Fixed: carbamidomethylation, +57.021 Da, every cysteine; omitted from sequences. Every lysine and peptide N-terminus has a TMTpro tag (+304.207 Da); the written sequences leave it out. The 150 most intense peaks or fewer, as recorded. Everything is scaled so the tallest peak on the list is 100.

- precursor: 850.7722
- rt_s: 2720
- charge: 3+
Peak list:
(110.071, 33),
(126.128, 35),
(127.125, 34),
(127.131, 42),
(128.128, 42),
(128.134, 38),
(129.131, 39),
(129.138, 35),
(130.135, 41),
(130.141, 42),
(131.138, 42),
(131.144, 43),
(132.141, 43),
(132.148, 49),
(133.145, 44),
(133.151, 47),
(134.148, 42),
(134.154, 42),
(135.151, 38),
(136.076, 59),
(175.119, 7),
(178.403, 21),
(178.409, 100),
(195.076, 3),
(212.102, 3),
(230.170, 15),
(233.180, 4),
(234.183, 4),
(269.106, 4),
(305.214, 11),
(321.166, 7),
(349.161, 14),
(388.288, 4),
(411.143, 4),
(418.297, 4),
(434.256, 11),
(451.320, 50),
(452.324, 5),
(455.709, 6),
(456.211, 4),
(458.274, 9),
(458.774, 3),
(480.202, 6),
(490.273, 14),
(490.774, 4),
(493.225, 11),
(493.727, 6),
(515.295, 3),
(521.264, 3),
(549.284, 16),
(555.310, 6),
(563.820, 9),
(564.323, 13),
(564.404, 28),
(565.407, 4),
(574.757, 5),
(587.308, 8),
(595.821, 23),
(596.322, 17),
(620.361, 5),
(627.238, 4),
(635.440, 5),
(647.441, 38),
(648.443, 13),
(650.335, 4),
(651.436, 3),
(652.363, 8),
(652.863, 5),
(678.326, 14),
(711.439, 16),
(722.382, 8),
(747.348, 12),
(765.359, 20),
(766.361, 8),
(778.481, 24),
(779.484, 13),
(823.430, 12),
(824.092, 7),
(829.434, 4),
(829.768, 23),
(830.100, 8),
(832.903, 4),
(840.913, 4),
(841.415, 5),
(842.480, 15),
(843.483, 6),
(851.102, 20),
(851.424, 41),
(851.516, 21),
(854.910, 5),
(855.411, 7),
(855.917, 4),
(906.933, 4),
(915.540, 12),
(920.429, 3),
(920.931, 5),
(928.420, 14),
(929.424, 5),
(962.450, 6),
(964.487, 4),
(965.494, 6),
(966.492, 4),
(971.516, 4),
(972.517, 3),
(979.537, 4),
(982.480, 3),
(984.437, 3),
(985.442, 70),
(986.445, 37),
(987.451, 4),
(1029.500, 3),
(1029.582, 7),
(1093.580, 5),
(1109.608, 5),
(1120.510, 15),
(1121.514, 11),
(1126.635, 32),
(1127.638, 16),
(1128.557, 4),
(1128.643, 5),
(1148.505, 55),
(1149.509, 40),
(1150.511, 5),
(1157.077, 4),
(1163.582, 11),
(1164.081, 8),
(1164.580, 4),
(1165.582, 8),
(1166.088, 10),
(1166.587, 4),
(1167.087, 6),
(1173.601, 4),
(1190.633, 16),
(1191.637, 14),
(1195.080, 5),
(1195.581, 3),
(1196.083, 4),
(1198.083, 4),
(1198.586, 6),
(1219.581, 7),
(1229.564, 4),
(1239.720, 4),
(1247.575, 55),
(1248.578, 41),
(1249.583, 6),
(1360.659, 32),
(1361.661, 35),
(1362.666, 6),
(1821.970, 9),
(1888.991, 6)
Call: EDESYGYVLPNHMM(ox)LK
Posterior probability: 90%
Molecular formula: C101[13C]14H178N22[15N]4O34S2 | Precursor error: +6.1 ppm | Backbone bonds with an ion: 15 of 15 | Protein: Exosome complex component 10 (EXOSC10, Q01780) | Protein positions: 524-539 | Protein's organism: Homo sapiens | Residues the ladder does not order: none
Assignments: {"110.071": "imm. H", "126.128": "reporter ion", "127.125": "reporter ion", "127.131": "reporter ion", "128.128": "reporter ion", "128.134": "reporter ion", "129.131": "reporter ion", "129.138": "reporter ion", "130.135": "reporter ion", "130.141": "reporter ion", "131.138": "reporter ion", "131.144": "reporter ion", "132.141": "reporter ion", "132.148": "reporter ion", "133.145": "reporter ion", "133.151": "reporter ion", "134.148": "reporter ion", "134.154": "reporter ion", "135.151": "reporter ion", "136.076": "imm. Y", "212.102": "int(PN)", "269.106": "int(HM)", "305.214": "intact tag", "349.161": "int(PNH)", "434.256": "b1", "451.320": "y1", "452.324": "y1 isotope", "458.274": "y5-CH4SO++", "458.774": "y5-CH4SO++ isotope", "480.202": "int(PNHM)", "490.273": "y5++", "490.774": "y5++ isotope", "549.284": "b2", "563.820": "y7-CH4SO++", "564.323": "y7-CH4SO++ isotope", "564.404": "y2", "565.407": "y2 isotope", "587.308": "y7-NH3++", "595.821": "y7++", "596.322": "y7++ isotope", "620.361": "y8-CH4SO++", "627.238": "int(PNHMM(ox))", "647.441": "y3-CH4SO", "648.443": "y3-CH4SO isotope", "650.335": "a3", "652.363": "y8++", "652.863": "y8++ isotope", "678.326": "b3", "711.439": "y3", "747.348": "b4-H2O", "765.359": "b4", "766.361": "b4 isotope", "778.481": "y4-CH4SO", "779.484": "y4-CH4SO isotope", "829.434": "prec-CH4SO+++", "842.480": "y4", "843.483": "y4 isotope", "854.910": "b12++", "855.411": "b12++ isotope", "855.917": "b12++ 2nd isotope", "915.540": "y5-CH4SO", "920.429": "b13++", "920.931": "b13++ isotope", "928.420": "b5", "929.424": "b5 isotope", "979.537": "y5", "985.442": "b6", "986.445": "b6 isotope", "987.451": "b6 2nd isotope", "1029.582": "y6-CH4SO", "1093.580": "y6", "1120.510": "a7", "1121.514": "a7 isotope", "1126.635": "y7-CH4SO", "1127.638": "y7-CH4SO isotope", "1128.643": "y7-CH4SO 2nd isotope", "1148.505": "b7", "1149.509": "b7 isotope", "1150.511": "b7 2nd isotope", "1173.601": "y7-NH3", "1190.633": "y7", "1191.637": "y7 isotope", "1219.581": "a8", "1229.564": "b8-H2O", "1239.720": "y8-CH4SO", "1247.575": "b8", "1248.578": "b8 isotope", "1249.583": "b8 2nd isotope", "1360.659": "b9", "1361.661": "b9 isotope", "1362.666": "b9 2nd isotope"}

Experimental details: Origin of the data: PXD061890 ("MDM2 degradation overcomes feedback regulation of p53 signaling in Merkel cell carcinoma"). The sample was sourced from Homo sapiens. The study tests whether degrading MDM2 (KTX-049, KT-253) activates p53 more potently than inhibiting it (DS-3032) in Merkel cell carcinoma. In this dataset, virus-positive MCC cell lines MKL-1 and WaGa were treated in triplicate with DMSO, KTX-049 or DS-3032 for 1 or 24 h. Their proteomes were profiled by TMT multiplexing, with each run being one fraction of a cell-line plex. The proteins had been digested by trypsin. Acquisition: HCD on Orbitrap Fusion Lumos.